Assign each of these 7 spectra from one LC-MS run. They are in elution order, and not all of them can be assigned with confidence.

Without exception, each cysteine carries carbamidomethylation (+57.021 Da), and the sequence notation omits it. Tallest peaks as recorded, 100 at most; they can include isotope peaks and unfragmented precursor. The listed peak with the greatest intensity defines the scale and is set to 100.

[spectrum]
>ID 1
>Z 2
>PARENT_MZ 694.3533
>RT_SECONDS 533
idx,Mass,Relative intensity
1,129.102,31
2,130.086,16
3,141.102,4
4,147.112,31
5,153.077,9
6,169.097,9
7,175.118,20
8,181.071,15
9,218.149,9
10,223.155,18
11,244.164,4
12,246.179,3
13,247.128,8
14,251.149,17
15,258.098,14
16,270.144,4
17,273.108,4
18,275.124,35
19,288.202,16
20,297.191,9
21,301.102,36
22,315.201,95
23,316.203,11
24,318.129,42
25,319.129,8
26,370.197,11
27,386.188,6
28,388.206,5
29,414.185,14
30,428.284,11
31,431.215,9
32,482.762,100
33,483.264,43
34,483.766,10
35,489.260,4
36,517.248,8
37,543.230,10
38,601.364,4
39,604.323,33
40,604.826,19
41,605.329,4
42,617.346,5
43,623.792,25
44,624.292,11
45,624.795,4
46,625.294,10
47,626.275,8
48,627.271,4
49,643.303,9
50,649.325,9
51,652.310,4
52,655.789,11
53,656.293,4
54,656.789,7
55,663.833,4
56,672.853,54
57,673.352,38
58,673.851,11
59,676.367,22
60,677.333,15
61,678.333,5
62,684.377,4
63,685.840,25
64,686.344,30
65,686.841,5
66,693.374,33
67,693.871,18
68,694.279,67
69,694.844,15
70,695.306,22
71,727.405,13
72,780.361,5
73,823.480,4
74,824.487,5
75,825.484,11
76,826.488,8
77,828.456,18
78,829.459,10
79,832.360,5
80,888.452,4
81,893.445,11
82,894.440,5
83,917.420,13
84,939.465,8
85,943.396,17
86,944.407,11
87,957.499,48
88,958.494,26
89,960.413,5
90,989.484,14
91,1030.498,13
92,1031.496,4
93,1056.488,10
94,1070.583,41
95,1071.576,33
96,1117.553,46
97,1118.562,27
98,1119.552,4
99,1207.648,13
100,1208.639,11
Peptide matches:
1. [Carbamyl]-HHIETGGGQLPAK 99%
Precursor mass error: -6.0 ppm; Source protein: Stalled ribosome sensor GCN1 (GCN1, Q92616); Protein positions: 2538-2550
Fragment assignments: y1 at 147.11 | y2 at 218.15 | y3 at 315.20 | y4 at 428.28 | y8 at 727.41 | y9 at 828.46 | y10 at 957.50 | y11 at 1070.58 | y12 at 1207.65 | y12++ at 604.32 | b1 at 181.07 | b2 at 318.13 | b3 at 431.22 | b8 at 832.36 | b9 at 960.41 | y1-H2O at 129.10 | y1-NH3 at 130.09 | y3-H2O at 297.19 | b9-NH3 at 943.40 | b10-NH3 at 1056.49 | a1 at 153.08 | parent-NH3++ at 685.84 | y3 13C at 316.20 | b2 13C at 319.13 | y12++ 13C at 604.83 | y12++ 13C2 at 605.33 | parent-NH3++ 13C at 686.34 | parent-NH3++ 13C2 at 686.84 | y9 13C at 829.46 | b9-NH3 13C at 944.41 | y10 13C at 958.49

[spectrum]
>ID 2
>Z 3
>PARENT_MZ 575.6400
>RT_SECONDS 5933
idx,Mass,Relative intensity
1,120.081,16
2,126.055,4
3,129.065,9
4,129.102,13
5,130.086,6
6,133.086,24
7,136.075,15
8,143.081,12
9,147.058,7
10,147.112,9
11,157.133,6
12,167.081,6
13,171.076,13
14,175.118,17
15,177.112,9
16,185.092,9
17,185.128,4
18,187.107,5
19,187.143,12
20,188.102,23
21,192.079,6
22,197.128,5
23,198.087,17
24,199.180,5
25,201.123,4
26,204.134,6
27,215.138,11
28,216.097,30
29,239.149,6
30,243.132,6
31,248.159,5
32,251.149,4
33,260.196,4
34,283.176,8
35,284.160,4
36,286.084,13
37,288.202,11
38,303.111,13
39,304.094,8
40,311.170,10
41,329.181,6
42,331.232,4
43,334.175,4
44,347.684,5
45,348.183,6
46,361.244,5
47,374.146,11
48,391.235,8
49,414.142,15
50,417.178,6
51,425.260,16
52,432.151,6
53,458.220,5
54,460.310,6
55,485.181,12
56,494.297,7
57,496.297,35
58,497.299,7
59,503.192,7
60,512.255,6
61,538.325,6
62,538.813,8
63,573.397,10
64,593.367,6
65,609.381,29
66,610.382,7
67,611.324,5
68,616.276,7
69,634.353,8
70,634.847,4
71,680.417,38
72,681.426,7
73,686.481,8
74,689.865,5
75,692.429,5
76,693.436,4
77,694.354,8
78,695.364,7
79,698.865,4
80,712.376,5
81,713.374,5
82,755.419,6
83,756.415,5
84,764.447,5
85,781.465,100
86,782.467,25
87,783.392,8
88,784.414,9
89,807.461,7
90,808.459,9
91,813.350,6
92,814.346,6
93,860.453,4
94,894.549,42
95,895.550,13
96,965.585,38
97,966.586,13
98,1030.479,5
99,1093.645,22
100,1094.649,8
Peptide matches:
1. [Carbamyl]-NTIEMQAITALAHLR 99%
Precursor mass error: -3.3 ppm; Source protein: GTP-binding protein 4 (GTPBP4, Q9BZE4); Protein positions: 234-248
Fragment assignments: y1 at 175.12 | y2 at 288.20 | y3 at 425.26 | y4 at 496.30 | y5 at 609.38 | y6 at 680.42 | y7 at 781.47 | y7++ at 391.24 | y8 at 894.55 | y9 at 965.59 | y10 at 1093.65 | y10-H2O++ at 538.33 | y10-NH3++ at 538.81 | b7-H2O at 813.35 | y4 13C at 497.30 | y5 13C at 610.38 | y6 13C at 681.43 | y7 13C at 782.47 | y8 13C at 895.55 | y9 13C at 966.59 | y10 13C at 1094.65

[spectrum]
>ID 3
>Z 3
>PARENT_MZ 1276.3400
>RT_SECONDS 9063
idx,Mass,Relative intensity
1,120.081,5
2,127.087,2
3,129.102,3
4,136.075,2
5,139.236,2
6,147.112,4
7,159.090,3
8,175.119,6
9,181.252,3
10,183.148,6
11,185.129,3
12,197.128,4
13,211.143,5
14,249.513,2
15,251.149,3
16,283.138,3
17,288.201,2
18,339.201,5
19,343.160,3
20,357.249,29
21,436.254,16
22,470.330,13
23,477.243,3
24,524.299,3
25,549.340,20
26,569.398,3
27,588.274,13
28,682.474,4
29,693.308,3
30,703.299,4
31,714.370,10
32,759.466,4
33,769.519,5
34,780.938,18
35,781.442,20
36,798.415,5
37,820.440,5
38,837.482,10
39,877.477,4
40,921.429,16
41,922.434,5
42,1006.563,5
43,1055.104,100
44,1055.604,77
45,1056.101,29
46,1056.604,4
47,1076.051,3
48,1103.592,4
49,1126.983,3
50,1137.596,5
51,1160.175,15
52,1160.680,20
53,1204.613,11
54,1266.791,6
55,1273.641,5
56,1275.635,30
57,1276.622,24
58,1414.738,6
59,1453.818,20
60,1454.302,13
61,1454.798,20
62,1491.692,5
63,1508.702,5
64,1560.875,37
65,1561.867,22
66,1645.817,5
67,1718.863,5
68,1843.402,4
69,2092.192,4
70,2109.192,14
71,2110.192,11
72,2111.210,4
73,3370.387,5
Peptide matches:
1. LSSSFGNLDPFGTGQPLPPLQIPQ[Deamidated]QTAQHSIVLPLK 30%
2. LSSSFGNLDPFGTGQPLPPLQIPQQTAQ[Deamidated]HSIVLPLK 30%
3. LSSSFGNLDPFGTGQPLPPLQIPQQ[Deamidated]TAQHSIVLPLK 25%
These differ only in where the modification sits.
Source protein: Protein transport protein Sec31A (SEC31A, O94979); Protein positions: 349-384
Fragment assignments for the first candidate: y1 at 147.11 | y3 at 357.25 | y4 at 470.33 | y5 at 569.40 | y6 at 682.47 | y7 at 769.52 | y14 at 1560.88 | y14++ at 780.94 | y15++ at 837.48 | y18++ at 1006.56 | y19 at 2109.19 | y19++ at 1055.10 | y21++ at 1160.18 | y27++ at 1453.82 | b7 at 693.31 | b9 at 921.43 | b15 at 1508.70 | b17 at 1718.86 | y1-H2O at 129.10 | y19-NH3 at 2092.19 | b15-NH3 at 1491.69 | internal PL-CO at 183.15 | internal PL at 211.14 | internal GQP at 283.14 | internal QPL at 339.20 | internal NLD at 343.16 | internal QPLP at 436.25 | internal PPLQI at 549.34 | internal PFGTGQ at 588.27 | imm(F) at 120.08 | y14++ 13C at 781.44 | b9 13C at 922.43 | y19++ 13C at 1055.60 | y19++ 13C2 at 1056.10 | y19++ 13C3 at 1056.60 | y21++ 13C at 1160.68 | y14 13C at 1561.87 | y19 13C at 2110.19 | y19 13C2 at 2111.21

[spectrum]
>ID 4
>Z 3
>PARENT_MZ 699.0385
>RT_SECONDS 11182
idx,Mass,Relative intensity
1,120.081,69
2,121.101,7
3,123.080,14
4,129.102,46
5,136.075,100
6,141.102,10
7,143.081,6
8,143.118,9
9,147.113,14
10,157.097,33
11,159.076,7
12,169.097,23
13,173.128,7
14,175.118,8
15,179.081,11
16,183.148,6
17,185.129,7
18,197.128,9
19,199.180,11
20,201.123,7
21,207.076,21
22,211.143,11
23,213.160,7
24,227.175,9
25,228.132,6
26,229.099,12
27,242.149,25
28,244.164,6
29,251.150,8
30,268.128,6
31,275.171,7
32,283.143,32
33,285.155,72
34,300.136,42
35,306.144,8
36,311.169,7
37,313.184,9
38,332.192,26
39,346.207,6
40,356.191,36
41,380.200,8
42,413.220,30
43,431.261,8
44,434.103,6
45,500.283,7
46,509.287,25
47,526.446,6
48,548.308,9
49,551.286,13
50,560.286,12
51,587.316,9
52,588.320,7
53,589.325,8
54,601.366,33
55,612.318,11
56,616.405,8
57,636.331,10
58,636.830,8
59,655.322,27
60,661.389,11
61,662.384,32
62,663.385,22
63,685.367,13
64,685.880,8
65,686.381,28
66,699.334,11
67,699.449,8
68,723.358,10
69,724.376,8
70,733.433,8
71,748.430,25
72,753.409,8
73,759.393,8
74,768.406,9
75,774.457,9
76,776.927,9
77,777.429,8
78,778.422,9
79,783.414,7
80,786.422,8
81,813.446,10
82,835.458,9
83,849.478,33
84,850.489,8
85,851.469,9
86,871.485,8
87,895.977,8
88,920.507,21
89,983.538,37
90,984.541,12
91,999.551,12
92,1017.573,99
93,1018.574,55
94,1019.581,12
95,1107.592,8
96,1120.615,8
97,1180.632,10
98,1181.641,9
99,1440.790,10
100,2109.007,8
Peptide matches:
1. [Carbamyl]-LQAPMALFYPATFGIVGQK 99%
Precursor mass error: -1.7 ppm; Source protein: Actin-related protein 8 (ACTR8, Q9H981); Protein positions: 386-404
Fragment assignments: y1 at 147.11 | y2 at 275.17 | y3 at 332.19 | y4 at 431.26 | y6 at 601.37 | y7 at 748.43 | y8 at 849.48 | y9 at 920.51 | y10 at 1017.57 | y10++ at 509.29 | y11 at 1180.63 | y13 at 1440.79 | b1 at 157.10 | b2 at 285.16 | b3 at 356.19 | b6 at 655.32 | b7 at 768.41 | y10-H2O at 999.55 | y10-H2O++ at 500.28 | b2-NH3 at 268.13 | a1 at 129.10 | internal AP-CO at 141.10 | internal AP at 169.10 | internal AL at 185.13 | internal IV at 213.16 | internal PM at 229.10 | internal APM at 300.14 | internal TFG at 306.14 | internal PMAL at 413.22 | internal PMALF at 560.29 | internal PATFGI at 587.32 | imm(F) at 120.08 | imm(Y) at 136.08 | y10 13C at 1018.57 | y10 13C2 at 1019.58 | y11 13C at 1181.64

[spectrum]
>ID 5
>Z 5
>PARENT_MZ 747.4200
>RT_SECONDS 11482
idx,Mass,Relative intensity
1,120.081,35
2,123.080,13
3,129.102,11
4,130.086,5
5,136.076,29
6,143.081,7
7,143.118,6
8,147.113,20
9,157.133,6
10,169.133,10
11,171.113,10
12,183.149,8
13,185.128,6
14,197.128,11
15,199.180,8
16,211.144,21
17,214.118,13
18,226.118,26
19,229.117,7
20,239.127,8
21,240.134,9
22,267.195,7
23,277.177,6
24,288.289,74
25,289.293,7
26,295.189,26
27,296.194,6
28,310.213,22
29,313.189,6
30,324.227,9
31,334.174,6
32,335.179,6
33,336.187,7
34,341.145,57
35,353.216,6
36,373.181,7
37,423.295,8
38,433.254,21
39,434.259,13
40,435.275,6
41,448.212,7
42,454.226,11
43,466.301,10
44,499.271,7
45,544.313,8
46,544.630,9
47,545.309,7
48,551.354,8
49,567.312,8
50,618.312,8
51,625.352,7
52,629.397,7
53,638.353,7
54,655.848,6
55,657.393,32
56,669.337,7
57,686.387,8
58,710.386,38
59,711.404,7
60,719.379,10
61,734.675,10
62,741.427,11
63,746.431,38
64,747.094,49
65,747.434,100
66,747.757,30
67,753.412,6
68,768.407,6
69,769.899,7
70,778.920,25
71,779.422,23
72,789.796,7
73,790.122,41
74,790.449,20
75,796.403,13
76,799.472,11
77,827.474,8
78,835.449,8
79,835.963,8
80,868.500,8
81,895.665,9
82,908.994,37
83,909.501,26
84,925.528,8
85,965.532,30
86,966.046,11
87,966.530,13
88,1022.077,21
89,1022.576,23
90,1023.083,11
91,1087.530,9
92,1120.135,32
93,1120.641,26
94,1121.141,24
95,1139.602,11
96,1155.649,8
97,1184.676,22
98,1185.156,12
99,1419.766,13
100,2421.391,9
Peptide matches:
1. AAPLLGYLPQDLLGAPVLLFLHPEDRPLMLAIHK picked at isotope +1 75%
2. AAPLLGYLPQ[Deamidated]DLLGAPVLLFLHPEDRPLMLAIHK 15%
The 1 Da shift has two readings: isotope or deamidation.
Source protein: Period circadian protein homolog 1 (PER1, O15534); Protein positions: 377-410
Fragment assignments for the first candidate: y1 at 147.11 | y12 at 1419.77 | y12++ at 710.39 | y13++ at 778.92 | y14++ at 835.45 | y15++ at 908.99 | y16++ at 965.53 | y17++ at 1022.08 | y19++ at 1120.14 | y20++ at 1155.65 | y21+++ at 789.80 | y22+++ at 827.47 | b2 at 143.08 | b3 at 240.13 | b4 at 353.22 | b5 at 466.30 | b7 at 686.39 | b8 at 799.47 | b11 at 1139.60 | y1-H2O at 129.10 | y1-NH3 at 130.09 | y13-H2O++ at 769.90 | internal GAP at 226.12 | internal PVL at 310.21 | internal PLL at 324.23 | internal LGY at 334.17 | internal PQD at 341.15 | internal PVLL at 423.30 | internal LPQD at 454.23 | internal PLLGY at 544.31 | internal PQDLL at 567.31 | internal PLLGYL at 657.39 | imm(F) at 120.08 | imm(Y) at 136.08 | y13++ 13C at 779.42 | y15++ 13C at 909.50 | y17++ 13C at 1022.58 | y17++ 13C2 at 1023.08 | y19++ 13C at 1120.64 | y19++ 13C2 at 1121.14

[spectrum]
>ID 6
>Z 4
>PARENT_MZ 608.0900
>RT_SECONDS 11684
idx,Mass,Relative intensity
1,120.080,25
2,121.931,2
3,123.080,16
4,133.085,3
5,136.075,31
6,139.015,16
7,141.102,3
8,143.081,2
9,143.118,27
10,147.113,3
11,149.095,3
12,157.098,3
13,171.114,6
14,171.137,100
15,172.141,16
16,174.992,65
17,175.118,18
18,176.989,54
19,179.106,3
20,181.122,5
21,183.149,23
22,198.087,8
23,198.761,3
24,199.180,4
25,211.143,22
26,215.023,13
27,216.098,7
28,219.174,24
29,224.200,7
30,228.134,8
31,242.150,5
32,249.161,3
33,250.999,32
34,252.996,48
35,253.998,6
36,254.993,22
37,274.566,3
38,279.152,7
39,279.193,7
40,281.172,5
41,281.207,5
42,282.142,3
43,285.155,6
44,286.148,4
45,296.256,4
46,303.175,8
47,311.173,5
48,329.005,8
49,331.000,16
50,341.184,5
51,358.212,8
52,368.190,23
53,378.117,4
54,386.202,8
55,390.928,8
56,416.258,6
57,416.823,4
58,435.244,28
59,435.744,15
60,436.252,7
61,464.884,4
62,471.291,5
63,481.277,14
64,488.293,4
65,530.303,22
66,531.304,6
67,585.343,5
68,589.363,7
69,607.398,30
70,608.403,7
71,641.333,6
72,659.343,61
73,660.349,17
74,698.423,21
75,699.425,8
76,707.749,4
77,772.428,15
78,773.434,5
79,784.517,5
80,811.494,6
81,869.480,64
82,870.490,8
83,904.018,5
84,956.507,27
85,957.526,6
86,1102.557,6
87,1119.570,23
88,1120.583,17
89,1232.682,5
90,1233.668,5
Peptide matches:
1. GLNTIPLFVQ[Deamidated]LLYSPIENIQR 80%
2. GLNTIPLFVQLLYSPIENIQR picked at isotope +1 15%
The 1 Da shift has two readings: isotope or deamidation.
Source protein: Catenin beta-1 (CTNNB1, P35222); Protein positions: 592-612
Fragment assignments for the first candidate: y1 at 175.12 | y2 at 303.18 | y3 at 416.26 | y4 at 530.30 | y5 at 659.34 | y6 at 772.43 | y7 at 869.48 | y7++ at 435.24 | y8 at 956.51 | y9 at 1119.57 | b2 at 171.11 | b3 at 285.16 | b4 at 386.20 | y2-NH3 at 286.15 | y5-H2O at 641.33 | y9-NH3 at 1102.56 | y16-NH3++ at 957.53 | b4-H2O at 368.19 | b5-H2O at 481.28 | a2 at 143.12 | internal PLF at 358.21 | internal IPLF at 471.29 | imm(F) at 120.08 | imm(Y) at 136.08 | y7++ 13C at 435.74 | y4 13C at 531.30 | y5 13C at 660.35 | y6 13C at 773.43 | y7 13C at 870.49 | y9 13C at 1120.58

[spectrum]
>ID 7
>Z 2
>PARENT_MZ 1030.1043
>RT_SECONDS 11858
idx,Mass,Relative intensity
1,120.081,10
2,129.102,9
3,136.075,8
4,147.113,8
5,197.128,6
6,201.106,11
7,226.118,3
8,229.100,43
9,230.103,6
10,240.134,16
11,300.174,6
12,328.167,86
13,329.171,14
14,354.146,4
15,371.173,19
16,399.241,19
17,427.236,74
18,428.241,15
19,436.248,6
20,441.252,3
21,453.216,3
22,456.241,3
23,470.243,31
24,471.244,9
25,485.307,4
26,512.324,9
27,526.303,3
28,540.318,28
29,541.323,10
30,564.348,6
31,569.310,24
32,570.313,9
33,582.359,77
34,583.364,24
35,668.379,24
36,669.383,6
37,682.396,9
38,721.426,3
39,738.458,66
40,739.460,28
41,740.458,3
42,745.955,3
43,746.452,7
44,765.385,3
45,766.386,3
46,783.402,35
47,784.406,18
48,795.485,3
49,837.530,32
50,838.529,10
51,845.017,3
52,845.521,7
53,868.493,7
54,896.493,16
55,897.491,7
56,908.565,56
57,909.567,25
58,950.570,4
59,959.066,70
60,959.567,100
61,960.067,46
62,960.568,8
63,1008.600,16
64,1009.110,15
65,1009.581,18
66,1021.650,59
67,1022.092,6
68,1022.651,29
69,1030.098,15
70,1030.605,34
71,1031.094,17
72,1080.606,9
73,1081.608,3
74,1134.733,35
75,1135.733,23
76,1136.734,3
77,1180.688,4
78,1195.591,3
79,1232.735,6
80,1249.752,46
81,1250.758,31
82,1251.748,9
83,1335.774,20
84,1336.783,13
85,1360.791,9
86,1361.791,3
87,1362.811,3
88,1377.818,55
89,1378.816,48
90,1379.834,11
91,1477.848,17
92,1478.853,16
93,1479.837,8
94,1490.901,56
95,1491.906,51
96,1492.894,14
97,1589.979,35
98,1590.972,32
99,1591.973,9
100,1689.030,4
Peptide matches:
1. [Carbamyl]-VPMVVLQDILAVRPPQIK 99%
Precursor mass error: -4.0 ppm; Source protein: Chromatin assembly factor 1 subunit A (CHAF1A, Q13111); Protein positions: 237-254
Fragment assignments: y1 at 147.11 | y4 at 485.31 | y5 at 582.36 | y6 at 738.46 | y7 at 837.53 | y8 at 908.57 | y9 at 1021.65 | y10 at 1134.73 | y11 at 1249.75 | y12 at 1377.82 | y13 at 1490.90 | y13++ at 745.96 | y14 at 1589.98 | y14++ at 795.49 | y15 at 1689.03 | y15++ at 845.02 | y17++ at 959.07 | b2 at 240.13 | b3 at 371.17 | b4 at 470.24 | b5 at 569.31 | b6 at 682.40 | b13 at 1477.85 | y1-H2O at 129.10 | y6-NH3 at 721.43 | y11-NH3 at 1232.74 | y12-NH3 at 1360.79 | internal PM-CO at 201.11 | internal PQ at 226.12 | internal PM at 229.10 | internal PMV at 328.17 | internal PMVV at 427.24 | internal VLQD at 456.24 | internal PMVVL at 540.32 | internal PMVVLQ at 668.38 | internal PM 13C at 230.10 | internal PMV 13C at 329.17 | internal PMVV 13C at 428.24 | b4 13C at 471.24 | internal PMVVL 13C at 541.32 | b5 13C at 570.31 | y5 13C at 583.36 | internal PMVVLQ 13C at 669.38 | y6 13C at 739.46 | y6 13C2 at 740.46 | y7 13C at 838.53 | y8 13C at 909.57 | y17++ 13C at 959.57 | y17++ 13C2 at 960.07 | y17++ 13C3 at 960.57 | y9 13C at 1022.65 | y10 13C at 1135.73 | y10 13C2 at 1136.73 | y11 13C at 1250.76 | y12-NH3 13C at 1361.79 | y12 13C at 1378.82 | b13 13C at 1478.85 | y13 13C at 1491.91 | y14 13C at 1590.97 | y14 13C2 at 1591.97

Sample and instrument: The sample originates from Homo sapiens. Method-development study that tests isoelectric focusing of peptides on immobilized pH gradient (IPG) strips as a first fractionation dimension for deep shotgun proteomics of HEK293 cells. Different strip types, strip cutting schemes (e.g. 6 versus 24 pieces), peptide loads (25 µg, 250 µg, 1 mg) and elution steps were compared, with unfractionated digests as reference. Conditions of this sample: run type: fraction series; strain: HEK293; material: cells; dose: 1 mg peptide; fraction: 04. The sample was digested using trypsin. Dissociation method: HCD.